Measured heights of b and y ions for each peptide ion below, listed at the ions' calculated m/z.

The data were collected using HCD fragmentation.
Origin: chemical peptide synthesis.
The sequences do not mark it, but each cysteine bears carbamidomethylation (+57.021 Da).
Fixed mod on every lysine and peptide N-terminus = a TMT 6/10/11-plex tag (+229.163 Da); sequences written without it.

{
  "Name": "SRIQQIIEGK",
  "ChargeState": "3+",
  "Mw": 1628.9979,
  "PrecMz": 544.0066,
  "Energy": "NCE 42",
  "mz_values": [217.152, 237.155, 293.697, 317.202, 357.727, 376.276, 421.756, 433.297, 473.303, 478.298, 534.840, 562.340, 586.387, 599.361, 627.872, 657.409, 675.424, 714.446, 788.508, 842.505, 916.567, 955.589, 1044.625, 1068.673, 1157.709, 1197.715],
  "intensity_values": [1, 25, 5, 4, 23, 23, 63, 91, 8, 48, 23, 100, 15, 20, 3, 4, 64, 15, 16, 17, 4, 11, 3, 5, 3, 7],
  "assignment": ["y2++", "b2++", "b3++", "b1", "b4++", "y1", "b5++", "y2", "b2", "b6++", "b7++", "y3", "b3", "b8++", "b9++", "y9++", "y4", "b4", "y5", "b5", "y6", "b6", "y7", "b7", "y8", "b8"]
}

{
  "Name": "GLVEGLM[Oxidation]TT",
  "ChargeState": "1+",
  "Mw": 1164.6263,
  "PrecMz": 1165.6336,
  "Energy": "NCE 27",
  "mz_values": [287.192, 368.149, 400.276, 499.344, 628.387, 667.297, 685.408, 766.365, 798.492, 879.449, 945.528, 1046.575],
  "intensity_values": [4, 1, 25, 59, 86, 2, 39, 3, 100, 2, 48, 39],
  "assignment": ["b1", "y3", "b2", "b3", "b4", "y6", "b5", "y7", "b6", "y8", "b7", "b8"]
}

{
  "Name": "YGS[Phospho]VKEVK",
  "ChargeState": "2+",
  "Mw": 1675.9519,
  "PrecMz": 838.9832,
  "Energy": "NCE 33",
  "mz_values": [376.276, 393.234, 450.255, 475.344, 481.326, 530.860, 537.293, 601.815, 604.387, 614.359, 651.349, 961.645, 1060.713, 1073.580, 1202.622],
  "intensity_values": [100, 46, 30, 66, 9, 42, 16, 8, 39, 9, 21, 35, 38, 8, 12],
  "assignment": ["y1", "b1", "b2", "y2", "y4++", "y5++", "b5++", "b6++", "y3", "y6++", "b7++", "y4", "y5", "b5", "b6"]
}

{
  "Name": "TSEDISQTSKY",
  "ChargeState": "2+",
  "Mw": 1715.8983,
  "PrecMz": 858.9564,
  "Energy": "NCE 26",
  "mz_values": [331.218, 418.250, 539.339, 547.292, 626.371, 662.319, 727.419, 768.419, 775.404, 855.477, 862.436, 942.509, 990.494, 1055.593, 1091.542, 1170.620, 1178.574, 1299.663, 1386.695],
  "intensity_values": [19, 7, 12, 21, 19, 100, 23, 82, 31, 14, 15, 41, 17, 70, 12, 18, 7, 5, 21],
  "assignment": ["b1", "b2", "y2", "b3", "y3", "b4", "y4", "b10++", "b5", "y5", "b6", "y6", "b7", "y7", "b8", "y8", "b9", "y9", "y10"]
}

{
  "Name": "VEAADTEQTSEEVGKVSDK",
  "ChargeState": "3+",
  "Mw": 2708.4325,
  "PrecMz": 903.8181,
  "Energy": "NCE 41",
  "mz_values": [329.239, 376.276, 458.281, 491.303, 517.834, 529.318, 546.345, 578.335, 595.879, 600.355, 660.400, 677.403, 715.382, 724.922, 768.438, 816.430, 945.473, 1017.026, 1073.531, 1091.682, 1190.751, 1390.654],
  "intensity_values": [47, 100, 71, 14, 10, 47, 18, 34, 15, 28, 9, 26, 75, 5, 5, 22, 36, 8, 14, 15, 7, 7],
  "assignment": ["b1", "y1", "b2", "y2", "y5++", "b3", "y6++", "y3", "y7++", "b4", "y8++", "y4", "b5", "y9++", "y10++", "b6", "b7", "b15++", "b8", "y6", "y7", "b11"]
}

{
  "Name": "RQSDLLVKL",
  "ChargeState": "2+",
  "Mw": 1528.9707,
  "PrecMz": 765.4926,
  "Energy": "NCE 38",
  "mz_values": [358.698, 386.271, 471.782, 489.360, 514.330, 588.428, 601.362, 699.945, 701.512, 716.389, 814.596, 829.473, 929.623, 942.557, 1016.655, 1041.625, 1144.714],
  "intensity_values": [3, 31, 3, 39, 3, 16, 5, 34, 13, 100, 55, 7, 4, 7, 4, 10, 11],
  "assignment": ["b4++", "b1", "b6++", "y2", "b2", "y3", "b3", "b8++", "y4", "b4", "y5", "b5", "y6", "b6", "y7", "b7", "y8"]
}

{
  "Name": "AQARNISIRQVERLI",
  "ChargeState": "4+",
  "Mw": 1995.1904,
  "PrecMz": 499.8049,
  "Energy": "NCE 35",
  "mz_values": [132.102, 301.207, 328.706, 385.727, 401.287, 413.921, 429.266, 442.269, 457.283, 485.785, 499.639, 500.303, 513.825, 523.318, 530.330, 532.644, 542.327, 557.341, 613.883, 629.398, 670.904, 757.457],
  "intensity_values": [1, 2, 2, 2, 2, 5, 3, 2, 2, 7, 2, 100, 1, 1, 2, 4, 2, 5, 2, 2, 4, 2],
  "assignment": ["y1", "b1", "b4++", "b5++", "y3", "b9+++", "b2", "b6++", "y7++", "b7++", "y12+++", "b3", "y8++", "y13+++", "y4", "b12+++", "b8++", "y9++", "y10++", "y5", "y11++", "y6"]
}

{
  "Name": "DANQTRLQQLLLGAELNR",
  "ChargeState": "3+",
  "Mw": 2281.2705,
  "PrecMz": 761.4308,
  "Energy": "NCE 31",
  "mz_values": [175.119, 345.197, 402.246, 458.246, 578.817, 642.847, 658.336, 659.347, 699.389, 755.931, 772.431, 812.473, 812.978, 840.983, 876.502, 877.008, 885.515, 934.029, 941.023, 969.548, 997.565, 998.599, 1054.587, 1126.658, 1254.716, 1367.801],
  "intensity_values": [50, 30, 30, 20, 10, 30, 10, 50, 50, 60, 40, 50, 40, 20, 30, 30, 40, 10, 100, 70, 30, 20, 50, 20, 10, 20],
  "assignment": ["y1", "b1", "y3", "b6++", "b8++", "b9++", "b4", "y6", "b10++", "b11++", "y7", "b12++", "y14++", "b13++", "b14++", "y15++", "y8", "y16++", "b15++", "y17++", "b16++", "y9", "b17++", "y10", "y11", "y12"]
}

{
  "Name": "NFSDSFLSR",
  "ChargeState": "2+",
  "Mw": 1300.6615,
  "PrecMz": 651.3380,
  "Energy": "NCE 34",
  "mz_values": [175.119, 262.151, 344.213, 375.235, 491.282, 522.303, 578.314, 609.336, 693.341, 724.362, 780.373, 811.394, 927.441, 958.463, 1040.525, 1127.557],
  "intensity_values": [42, 7, 27, 3, 11, 3, 6, 100, 85, 5, 28, 11, 33, 14, 13, 10],
  "assignment": ["y1", "y2", "b1", "y3", "b2", "y4", "b3", "y5", "b4", "y6", "b5", "y7", "b6", "y8", "b7", "b8"]
}

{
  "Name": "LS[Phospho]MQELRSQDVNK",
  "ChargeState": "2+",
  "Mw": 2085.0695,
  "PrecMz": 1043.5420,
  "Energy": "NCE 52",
  "mz_values": [343.254, 376.276, 490.319, 589.387],
  "intensity_values": [100, 61, 37, 30],
  "assignment": ["b1", "y1", "y2", "y3"]
}

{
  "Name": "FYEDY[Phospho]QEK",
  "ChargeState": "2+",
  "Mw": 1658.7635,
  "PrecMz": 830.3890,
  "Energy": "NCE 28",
  "mz_values": [376.276, 377.239, 505.318, 540.302, 633.377, 642.273, 669.345, 784.371, 876.407, 991.434, 1027.401, 1120.476, 1155.460, 1283.539, 1284.502],
  "intensity_values": [69, 85, 19, 42, 12, 5, 38, 100, 85, 26, 6, 10, 9, 32, 36],
  "assignment": ["y1", "b1", "y2", "b2", "y3", "y7++", "b3", "b4", "y4", "y5", "b5", "y6", "b6", "y7", "b7"]
}

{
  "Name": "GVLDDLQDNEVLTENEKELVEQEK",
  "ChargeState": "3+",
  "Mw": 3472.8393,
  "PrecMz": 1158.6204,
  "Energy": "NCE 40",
  "mz_values": [287.192, 376.276, 386.260, 499.344, 505.318, 614.371, 633.377, 729.398, 730.940, 762.419, 795.461, 842.482, 852.483, 861.488, 917.004, 967.528, 970.541, 974.572, 1085.568, 1103.615, 1199.611, 1250.645, 1328.653, 1427.722, 1430.745, 1460.872, 1540.806, 1641.853],
  "intensity_values": [37, 35, 47, 22, 15, 52, 20, 100, 3, 22, 2, 26, 3, 12, 1, 2, 14, 11, 26, 8, 8, 1, 14, 6, 2, 2, 3, 2],
  "assignment": ["b1", "y1", "b2", "b3", "y2", "b4", "y3", "b5", "y8++", "y4", "y9++", "b6", "y10++", "y5", "y11++", "y12++", "b7", "y6", "b8", "y7", "b9", "b18++", "b10", "b11", "y20++", "y8", "b12", "b13"]
}

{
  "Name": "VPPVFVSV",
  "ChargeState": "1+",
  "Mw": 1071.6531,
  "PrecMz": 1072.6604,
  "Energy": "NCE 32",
  "mz_values": [205.118, 329.239, 426.291, 622.413, 647.376, 744.429, 769.481, 868.549, 955.581],
  "intensity_values": [1, 45, 7, 8, 4, 100, 10, 5, 2],
  "assignment": ["y2", "b1", "b2", "b4", "y6", "y7", "b5", "b6", "b7"]
}